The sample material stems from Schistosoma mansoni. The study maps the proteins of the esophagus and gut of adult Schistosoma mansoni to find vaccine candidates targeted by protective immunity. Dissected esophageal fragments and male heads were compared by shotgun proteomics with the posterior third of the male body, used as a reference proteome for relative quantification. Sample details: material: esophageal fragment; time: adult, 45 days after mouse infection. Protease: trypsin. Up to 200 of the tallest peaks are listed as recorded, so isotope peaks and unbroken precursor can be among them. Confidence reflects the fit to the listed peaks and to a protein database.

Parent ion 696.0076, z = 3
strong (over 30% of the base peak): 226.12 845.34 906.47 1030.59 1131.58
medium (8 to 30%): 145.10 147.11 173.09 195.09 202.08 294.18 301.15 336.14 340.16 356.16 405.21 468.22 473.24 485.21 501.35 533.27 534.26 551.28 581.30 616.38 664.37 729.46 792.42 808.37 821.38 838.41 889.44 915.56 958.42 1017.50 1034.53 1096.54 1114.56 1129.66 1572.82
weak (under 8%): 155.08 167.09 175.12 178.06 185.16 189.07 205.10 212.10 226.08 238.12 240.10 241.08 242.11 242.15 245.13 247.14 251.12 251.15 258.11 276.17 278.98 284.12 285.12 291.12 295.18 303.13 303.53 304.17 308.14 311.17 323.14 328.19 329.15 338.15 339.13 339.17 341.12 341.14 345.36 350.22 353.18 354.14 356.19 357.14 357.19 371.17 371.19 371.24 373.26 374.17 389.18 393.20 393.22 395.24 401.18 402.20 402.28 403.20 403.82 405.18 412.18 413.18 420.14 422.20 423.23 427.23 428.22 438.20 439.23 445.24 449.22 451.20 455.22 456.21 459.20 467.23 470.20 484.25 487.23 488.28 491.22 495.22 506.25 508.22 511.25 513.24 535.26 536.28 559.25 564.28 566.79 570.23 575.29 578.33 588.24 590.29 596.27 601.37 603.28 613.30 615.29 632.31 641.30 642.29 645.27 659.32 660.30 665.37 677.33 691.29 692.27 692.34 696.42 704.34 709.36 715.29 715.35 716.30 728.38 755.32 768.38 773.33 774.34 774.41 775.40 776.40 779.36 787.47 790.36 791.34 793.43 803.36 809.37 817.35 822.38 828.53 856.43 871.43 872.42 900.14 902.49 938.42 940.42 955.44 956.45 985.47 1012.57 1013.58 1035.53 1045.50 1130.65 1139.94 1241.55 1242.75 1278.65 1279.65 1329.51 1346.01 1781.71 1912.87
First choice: ATSNVFGMFPQNQIQEFK (near certain)
Modified residues: none; Elemental formula: C94H140N24O28S; Monoisotopic mass: 2084.9990 Da; Precursor error: +1.0 ppm; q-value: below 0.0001; Source protein: Myosin regulatory light chain, putative (G4LUD9); Location: 49-66; Taxon: Schistosoma mansoni; Order not shown by the fragments: A1-T2, S3-N4, F6-G7
Peaks accounted for: a2 (145.10); y1 (147.11); b2-H2O (155.08); b2 (173.09); internal GM (189.07); internal SN (202.08); internal FG (205.10); internal PQ (226.12); internal QE-H2O (240.10); b3-H2O (242.11); internal QI (242.15); internal FP (245.13); internal VF (247.14); internal QE (258.11); y2-H2O (276.17); internal TSN-H2O (285.12); y2 (294.18); y2 13C (295.18); internal SNV (301.15); internal TSN (303.13); internal VFG (304.17); internal FGM (336.14); internal PQN (340.16); internal IQE-H2O (353.18); b4-H2O (356.16); internal NQI (356.19); b4-NH3 (357.14); internal QNQ (371.17); internal IQE (371.19); b4 (374.17); internal TSNV (402.20); internal QEF (405.18); y3-H2O (405.21); y3 (423.23); a5 (445.24); b5-NH3 (456.21); internal PQNQ (468.22); b5 (473.24); internal QNQI (484.25); internal FPQN (487.23); y4-H2O (533.27); y4-NH3 (534.26); y4-NH3 13C (535.26); y4 (551.28); internal PQNQI (581.30); b6-NH3 (603.28); b7-H2O (659.32); b7-NH3 (660.30); y5 (664.37); y5 13C (665.37); b7 (677.33); internal PQNQIQ (709.36); y6-H2O (774.41); y6-NH3 (775.40); y6-NH3 13C (776.40); b8-H2O (790.36); b8-NH3 (791.34); y6 (792.42); y6 13C (793.43); b8 (808.37); b8 13C (809.37); y7-NH3 (889.44); y7 (906.47); b9-NH3 (938.42); b9 (955.44); b9 13C (956.45); y8-NH3 (1017.50); y8 (1034.53); y8 13C (1035.53); y9-NH3 (1114.56); y9 (1131.58); y10 (1278.65); y10 13C (1279.65)
Looks chimeric with: GHYTEGAELVDSVLDVVRK/3 at m/z 696.36, with b2 (195.09); y3 (402.28); b4 (459.20); y4 (501.35); b5 (588.24); y5 (616.38); b6 (645.27); b7 (716.30); y6 (729.46); y7 (828.53); b8 (845.34); y8 (915.56); b9 (958.42); y9 (1030.59); y10 (1129.66); y11 (1242.75)